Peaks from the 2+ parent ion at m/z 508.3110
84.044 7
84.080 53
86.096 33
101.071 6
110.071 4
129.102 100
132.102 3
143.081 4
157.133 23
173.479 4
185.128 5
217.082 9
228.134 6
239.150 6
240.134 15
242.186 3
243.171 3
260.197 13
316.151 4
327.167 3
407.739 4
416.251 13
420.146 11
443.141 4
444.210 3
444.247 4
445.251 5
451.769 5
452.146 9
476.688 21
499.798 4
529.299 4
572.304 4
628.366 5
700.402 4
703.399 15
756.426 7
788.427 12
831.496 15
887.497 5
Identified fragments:
132.102 → y(1)
260.197 → y(2)
703.399 → y(6)
831.496 → y(7)
416.251 → y(7)++
185.128 → b(2)
529.299 → b(5)
628.366 → b(6)
756.426 → b(7)
242.186 → y(2)-H2O
243.171 → y(2)-NH3
407.739 → y(7)-NH3++
157.133 → a(2)
499.798 → precursor-NH3++
316.151 → internal-SEV
444.210 → internal-SEVQ
444.247 → internal-KSEV
84.044 → immonium E-H2O
84.080 → immonium K-NH3
86.096 → immonium L/I
101.071 → immonium Q
Suggested sequence: ALKSEVQKL
Est. probability: 99%
Mods: none
Elemental formula: C45H82N12O14
Precursor error: +0.1 ppm
Share of listed intensity explained: 49%
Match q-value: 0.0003
Taxon: Homo sapiens

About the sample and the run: Sample source (organism): Homo sapiens. Conditions of this sample: run type: fraction series; strain: SK-N-MC expressing HLA-A*02:01; material: cells; health: Ewing sarcoma; treatment: interferon gamma; dose: 100 IU/mL; time: 24 h; extract: HLA class I peptides (bb7.2 immunoprecipitation); fraction: 4. No enzymatic digestion preceded the measurement of these peptides. Instrument: Orbitrap Fusion (fragmentation by HCD).